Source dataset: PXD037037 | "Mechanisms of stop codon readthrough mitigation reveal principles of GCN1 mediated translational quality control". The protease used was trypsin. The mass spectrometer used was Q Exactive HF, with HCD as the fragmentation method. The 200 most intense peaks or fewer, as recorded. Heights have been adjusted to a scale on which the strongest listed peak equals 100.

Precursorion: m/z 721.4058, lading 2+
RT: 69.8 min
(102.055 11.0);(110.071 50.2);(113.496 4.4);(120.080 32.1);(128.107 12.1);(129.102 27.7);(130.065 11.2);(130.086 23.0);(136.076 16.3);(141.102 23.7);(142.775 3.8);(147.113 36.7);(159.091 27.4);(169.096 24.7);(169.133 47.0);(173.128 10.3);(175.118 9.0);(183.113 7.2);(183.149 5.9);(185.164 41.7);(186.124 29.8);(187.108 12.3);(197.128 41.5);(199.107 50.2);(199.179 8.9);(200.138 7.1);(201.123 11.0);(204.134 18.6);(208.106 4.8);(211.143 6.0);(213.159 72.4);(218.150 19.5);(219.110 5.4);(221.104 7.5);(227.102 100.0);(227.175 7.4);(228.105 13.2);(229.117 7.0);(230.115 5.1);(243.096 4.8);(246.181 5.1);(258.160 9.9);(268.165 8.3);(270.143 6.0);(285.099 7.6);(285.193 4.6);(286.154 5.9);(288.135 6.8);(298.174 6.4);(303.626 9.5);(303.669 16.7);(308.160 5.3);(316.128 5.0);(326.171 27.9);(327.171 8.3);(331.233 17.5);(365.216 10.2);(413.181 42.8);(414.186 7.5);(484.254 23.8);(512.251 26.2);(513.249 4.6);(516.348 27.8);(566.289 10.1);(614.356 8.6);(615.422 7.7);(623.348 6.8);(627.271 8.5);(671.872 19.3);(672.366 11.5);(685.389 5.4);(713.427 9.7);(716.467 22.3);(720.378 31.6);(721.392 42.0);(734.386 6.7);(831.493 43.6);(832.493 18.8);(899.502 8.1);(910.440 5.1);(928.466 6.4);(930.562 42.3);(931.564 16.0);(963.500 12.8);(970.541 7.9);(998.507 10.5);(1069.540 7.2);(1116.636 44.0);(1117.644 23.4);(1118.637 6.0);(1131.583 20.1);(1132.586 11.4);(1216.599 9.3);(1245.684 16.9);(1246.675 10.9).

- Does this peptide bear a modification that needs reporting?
  Yes. To be listed: carbamidomethylation on K9.

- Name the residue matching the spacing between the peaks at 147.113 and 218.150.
  The gap amounts to 71.037; the matching residue is alanine (A) at residue mass 71.037.

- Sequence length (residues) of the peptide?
  Number of residues: 12.

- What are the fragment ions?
  102.055 = Imm-E | 129.102 = y1-H2O | 130.086 = y1-NH3 | 147.113 = y1 | 159.091 = Imm-W | 169.133 = a2 | 197.128 = b2 | 200.138 = y2-H2O | 201.123 = y2-NH3 | 218.150 = y2 | 298.174 = a3 | 308.160 = b3-H2O | 326.171 = b3 | 327.171 = b3 isotope | 331.233 = y3 | 413.181 = int(PEW) | 414.186 = int(PEW) isotope | 484.254 = a4 | 512.251 = b4 | 516.348 = y4 | 615.422 = y5 | 623.348 = y10++ | 671.872 = y11++ | 716.467 = y6 | 831.493 = y7 | 832.493 = y7 isotope | 930.562 = y8 | 931.564 = y8 isotope | 1116.636 = y9 | 1117.644 = y9 isotope | 1118.637 = y9 2nd isotope | 1245.684 = y10

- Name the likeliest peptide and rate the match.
  VPEWVDTVK[+57.0215]LAK
Confidence in the match: 90%
Competing matches: none found